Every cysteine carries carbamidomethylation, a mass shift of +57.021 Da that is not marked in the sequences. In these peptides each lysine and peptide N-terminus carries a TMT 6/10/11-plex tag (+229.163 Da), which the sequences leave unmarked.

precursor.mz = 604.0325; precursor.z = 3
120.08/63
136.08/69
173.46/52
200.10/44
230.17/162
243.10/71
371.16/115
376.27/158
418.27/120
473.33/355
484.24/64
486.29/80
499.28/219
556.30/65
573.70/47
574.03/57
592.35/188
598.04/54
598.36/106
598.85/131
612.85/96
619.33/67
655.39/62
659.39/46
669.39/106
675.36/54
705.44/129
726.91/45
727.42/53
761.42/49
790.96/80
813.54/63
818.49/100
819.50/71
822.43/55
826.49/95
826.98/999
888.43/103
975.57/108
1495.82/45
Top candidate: KCIDNLLPK plus a sodium ion in place of a proton (+21.982 Da), site not determined (fairly high)
Observed mass: 1809.076 Da
Assigned peaks:
m/z 230.17: tag ion
m/z 376.27: y1
m/z 473.33: y2
m/z 499.28: b4++
m/z 556.30: b5++
m/z 598.04: prec-H2O+++
m/z 598.36: prec-NH3+++
m/z 612.85: b6++
m/z 669.39: b7++
m/z 813.54: y5

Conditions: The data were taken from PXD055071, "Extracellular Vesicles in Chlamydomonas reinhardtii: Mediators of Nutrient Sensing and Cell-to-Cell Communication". Sample from Chlamydomonas reinhardtii. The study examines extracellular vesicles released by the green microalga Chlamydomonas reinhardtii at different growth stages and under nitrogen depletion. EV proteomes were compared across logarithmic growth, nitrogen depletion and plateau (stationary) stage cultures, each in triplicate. Protein cleavage by trypsin. Spectra were recorded on Orbitrap Fusion using HCD fragmentation.